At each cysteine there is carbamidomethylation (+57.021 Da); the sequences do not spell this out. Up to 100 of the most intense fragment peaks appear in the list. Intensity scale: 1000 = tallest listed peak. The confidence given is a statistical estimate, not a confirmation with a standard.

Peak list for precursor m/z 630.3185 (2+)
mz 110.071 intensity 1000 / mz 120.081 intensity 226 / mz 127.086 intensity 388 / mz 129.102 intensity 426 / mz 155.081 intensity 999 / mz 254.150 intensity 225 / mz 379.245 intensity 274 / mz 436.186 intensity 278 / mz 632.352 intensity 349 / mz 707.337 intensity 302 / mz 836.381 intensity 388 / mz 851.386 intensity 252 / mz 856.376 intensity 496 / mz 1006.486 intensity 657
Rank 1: GPVGLEGLTCEK (prob. 90%)
Precursor error: -0.2 ppm | Intensity explained: 59% | Neutral mass: 1258.622 Da
Fragment assignments:
436.186,y3
707.337,y6
836.381,y7
1006.486,y9
155.081,b2
254.150,b3
129.102,y1-H2O
127.086,a2

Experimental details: Metaproteomic analysis of biological traces recovered from historical garments to identify proteins from humans, microbes and other organisms. Thirteen textile samples were analysed. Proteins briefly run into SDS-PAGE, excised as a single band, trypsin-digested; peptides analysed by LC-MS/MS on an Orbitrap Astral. Experimental condition: material: biological traces on historical clothing; extract: SDS-PAGE single band, trypsin digest. Cleaved with trypsin. For these measurements the instrument was Orbitrap Astral.